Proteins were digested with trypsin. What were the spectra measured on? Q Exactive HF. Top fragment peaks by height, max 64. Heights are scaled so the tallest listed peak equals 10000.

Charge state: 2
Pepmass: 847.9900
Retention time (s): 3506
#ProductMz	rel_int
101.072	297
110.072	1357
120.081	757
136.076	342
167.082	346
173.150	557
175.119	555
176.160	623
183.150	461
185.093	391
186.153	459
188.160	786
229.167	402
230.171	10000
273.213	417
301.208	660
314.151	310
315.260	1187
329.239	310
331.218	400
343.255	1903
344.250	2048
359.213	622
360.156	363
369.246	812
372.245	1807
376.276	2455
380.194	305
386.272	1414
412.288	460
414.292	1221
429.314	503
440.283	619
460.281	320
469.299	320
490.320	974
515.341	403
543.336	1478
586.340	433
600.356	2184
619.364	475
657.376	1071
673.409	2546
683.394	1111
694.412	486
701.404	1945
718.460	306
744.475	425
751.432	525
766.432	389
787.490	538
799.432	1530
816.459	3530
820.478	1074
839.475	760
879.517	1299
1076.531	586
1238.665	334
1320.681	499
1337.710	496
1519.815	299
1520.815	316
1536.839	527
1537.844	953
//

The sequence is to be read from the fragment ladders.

With a charge of 2+, the precursor at m/z 847.9900 amounts to 1693.965 Da as a neutral molecule.

Here is the y series, read from the C-terminus and starting from water plus a proton (19.018):
y1 376.276: +357.258 = K(+229.16)
y2 490.320: +114.044 = N
y3 619.364: +129.044 = E
y4 766.432: +147.068 = F
y5 879.517: +113.085 = L/I
y 1238.665: +359.148 = a gap (residues unknown)
MH+ minus the last y ion: 456.31 = perhaps A + R, or L/I + N, or Q + V, after taking off the terminal +229.16 (order unknown)

With a proton (1.007) as the starting point, the b ladder from the N-terminus reads:
b1 386.272: +385.265 = R with the terminal +229.16
b 816.459: +430.187 = a gap (residues unknown)

The complement of y 1238.665 lies 71.04 from b 386.272: A

Together the steps give [+229.1629]-RA(359.148 Da)LFENK[+229.1629], with each open stretch written as its mass. L is written for L/I.

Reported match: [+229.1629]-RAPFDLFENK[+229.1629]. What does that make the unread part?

359.148: PFD, 359.148 by calculation
Peptide mass: 1693.956 Da (calculated).

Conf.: 0.99
Ions assigned: F immonium = 120.081, tag ion = 230.171, internal PFD = 360.156, y1+ = 376.276, b1+ = 386.272, a2+ = 429.314, b2-NH3+ = 440.283, y2+ = 490.320, y3+ = 619.364, y4+ = 766.432, b5-NH3+ = 799.432, b5+ = 816.459, precursor-NH3++ = 839.475, y5+ = 879.517, y8+ = 1238.665